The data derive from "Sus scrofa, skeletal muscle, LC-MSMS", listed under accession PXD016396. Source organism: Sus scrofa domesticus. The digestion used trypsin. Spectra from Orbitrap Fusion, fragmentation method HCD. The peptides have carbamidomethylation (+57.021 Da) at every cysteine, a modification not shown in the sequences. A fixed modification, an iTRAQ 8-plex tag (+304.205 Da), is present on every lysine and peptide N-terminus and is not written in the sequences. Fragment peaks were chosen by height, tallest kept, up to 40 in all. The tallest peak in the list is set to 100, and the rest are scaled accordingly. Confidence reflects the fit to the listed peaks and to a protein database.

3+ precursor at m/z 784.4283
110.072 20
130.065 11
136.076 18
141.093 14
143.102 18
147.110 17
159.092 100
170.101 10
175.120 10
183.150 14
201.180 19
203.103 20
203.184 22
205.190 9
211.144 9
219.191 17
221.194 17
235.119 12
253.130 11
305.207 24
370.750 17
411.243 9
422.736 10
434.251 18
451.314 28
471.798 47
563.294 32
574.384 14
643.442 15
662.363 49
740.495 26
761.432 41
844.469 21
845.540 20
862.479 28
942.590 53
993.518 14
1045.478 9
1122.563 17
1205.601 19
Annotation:
203.103,y_2+ +PS
845.540,y_5+ +PLK
942.590,y_6+ +P
471.798,y_6++
434.251,b_1+ +E
563.294,b_2+ +E
662.363,b_3+ +V
761.432,b_4+ +V
862.479,b_5+ +T
993.518,b_6+ +M
1122.563,b_7+ +E
844.469,b_5-H2O+
1205.601,b_8-H2O+
183.150,int PL-CO
211.144,int PL
643.442,int PLK
740.495,int PPLK
159.092,immonium W
Peptide matches:
- EEVVTMETWPPLKPS: 0.99
PTMs: only the fixed ones | Calculated mass: 2350.2704 Da | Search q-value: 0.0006 | Precursor neutral mass: 2350.263 Da | Specificity: one end was not made by the enzyme